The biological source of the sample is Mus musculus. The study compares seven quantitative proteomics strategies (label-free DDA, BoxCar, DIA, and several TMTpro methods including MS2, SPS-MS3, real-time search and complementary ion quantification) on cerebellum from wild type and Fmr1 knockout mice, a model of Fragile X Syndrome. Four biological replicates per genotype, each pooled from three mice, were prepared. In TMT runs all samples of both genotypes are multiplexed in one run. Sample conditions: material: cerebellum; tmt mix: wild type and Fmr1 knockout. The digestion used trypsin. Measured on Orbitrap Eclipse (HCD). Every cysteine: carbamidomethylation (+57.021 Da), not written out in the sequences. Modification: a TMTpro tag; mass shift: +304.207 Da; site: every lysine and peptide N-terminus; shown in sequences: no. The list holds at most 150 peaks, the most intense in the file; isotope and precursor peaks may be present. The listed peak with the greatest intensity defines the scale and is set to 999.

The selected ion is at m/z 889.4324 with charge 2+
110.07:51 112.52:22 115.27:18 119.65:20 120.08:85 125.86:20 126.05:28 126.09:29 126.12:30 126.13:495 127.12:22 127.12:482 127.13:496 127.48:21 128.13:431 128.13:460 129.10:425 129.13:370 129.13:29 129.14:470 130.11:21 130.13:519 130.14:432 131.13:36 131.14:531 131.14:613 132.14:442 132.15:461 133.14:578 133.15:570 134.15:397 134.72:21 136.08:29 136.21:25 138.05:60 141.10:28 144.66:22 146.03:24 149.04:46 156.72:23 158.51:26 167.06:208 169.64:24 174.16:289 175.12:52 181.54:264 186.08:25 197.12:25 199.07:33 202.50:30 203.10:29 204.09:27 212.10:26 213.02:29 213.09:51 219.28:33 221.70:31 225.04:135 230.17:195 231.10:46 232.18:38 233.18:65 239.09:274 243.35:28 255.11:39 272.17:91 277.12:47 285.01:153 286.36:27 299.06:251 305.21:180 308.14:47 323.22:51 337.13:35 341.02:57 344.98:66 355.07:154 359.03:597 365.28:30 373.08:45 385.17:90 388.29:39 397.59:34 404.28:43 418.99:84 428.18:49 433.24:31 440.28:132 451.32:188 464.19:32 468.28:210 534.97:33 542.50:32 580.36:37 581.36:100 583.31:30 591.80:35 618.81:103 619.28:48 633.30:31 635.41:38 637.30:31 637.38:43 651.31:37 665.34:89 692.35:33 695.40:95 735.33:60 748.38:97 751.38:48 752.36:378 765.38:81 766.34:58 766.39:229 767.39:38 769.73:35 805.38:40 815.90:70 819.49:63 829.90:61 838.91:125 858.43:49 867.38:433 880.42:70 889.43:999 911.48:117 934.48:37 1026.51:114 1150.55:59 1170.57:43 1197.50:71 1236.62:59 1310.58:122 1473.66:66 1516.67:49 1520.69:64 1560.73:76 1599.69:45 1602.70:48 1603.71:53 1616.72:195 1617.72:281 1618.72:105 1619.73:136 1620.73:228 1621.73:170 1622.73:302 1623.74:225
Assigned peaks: 120.08 is imm. F | 126.12 is tag reporter | 126.13 is tag reporter | 127.12 is tag reporter | 127.12 is tag reporter | 127.13 is tag reporter | 128.13 is tag reporter | 128.13 is tag reporter | 129.13 is tag reporter | 129.13 is tag reporter | 129.14 is tag reporter | 130.13 is tag reporter | 130.14 is tag reporter | 131.13 is tag reporter | 131.14 is tag reporter | 131.14 is tag reporter | 132.14 is tag reporter | 132.15 is tag reporter | 133.14 is tag reporter | 133.15 is tag reporter | 134.15 is tag reporter | 136.08 is imm. Y | 231.10 is y_2-H2O+ | 305.21 is tag ion | 440.28 is a_1+ | 468.28 is b_1+ | 581.36 is b_2+ | 591.80 is b_7++ | 618.81 is b_8-NH3++ | 692.35 is b_9-NH3++ | 695.40 is b_3+ | 735.33 is y_6-NH3+ | 752.36 is y_6+ | 765.38 is b_10++ | 829.90 is b_11++ | 867.38 is y_7+ | 880.42 is p-H2O++ | 889.43 is p++ | 911.48 is b_5+ | 1026.51 is b_6+ | 1197.50 is y_10+ | 1236.62 is b_8-NH3+ | 1310.58 is y_11+
Candidates:
1. YLNTDDRAFEET: 99%
PTMs: only the fixed ones; Elemental formula: C71[13C]7H117N17[15N]2O28; Precursor mass error: +0.6 ppm; Matched intensity: 57%; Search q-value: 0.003; Taxon: Mus musculus; Observed mass: 1776.850 Da; Stretches of unproven order: T4-D5, A8-E10